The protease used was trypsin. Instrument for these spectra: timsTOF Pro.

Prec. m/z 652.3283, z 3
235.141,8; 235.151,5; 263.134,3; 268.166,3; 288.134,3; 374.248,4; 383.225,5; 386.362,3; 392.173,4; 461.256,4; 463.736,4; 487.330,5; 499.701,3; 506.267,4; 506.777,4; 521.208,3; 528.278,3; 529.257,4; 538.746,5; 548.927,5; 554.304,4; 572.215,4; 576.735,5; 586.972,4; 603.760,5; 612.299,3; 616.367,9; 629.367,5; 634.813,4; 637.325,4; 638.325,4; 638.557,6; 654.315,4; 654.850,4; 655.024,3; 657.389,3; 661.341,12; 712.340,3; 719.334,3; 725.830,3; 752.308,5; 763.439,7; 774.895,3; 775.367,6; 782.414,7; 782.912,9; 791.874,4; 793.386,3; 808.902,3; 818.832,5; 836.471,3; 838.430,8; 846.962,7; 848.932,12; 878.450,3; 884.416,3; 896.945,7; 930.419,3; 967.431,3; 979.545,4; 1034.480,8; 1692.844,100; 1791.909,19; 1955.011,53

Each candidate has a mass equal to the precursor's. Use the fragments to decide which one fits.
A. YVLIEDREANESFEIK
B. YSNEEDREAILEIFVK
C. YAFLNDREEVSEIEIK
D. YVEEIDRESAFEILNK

Choose D, YVEEIDRESAFEILNK. For the b and y ions, the match counts are 2 for A, 1 for B, 1 for C and 7 for D.

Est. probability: 0.99
Marked peaks:
y14: 1692.844
y15: 1791.909
y11++: 661.341
y5: 616.367
b8: 1034.480
y6: 763.439
y8++: 461.256
b12-H2O++: 725.830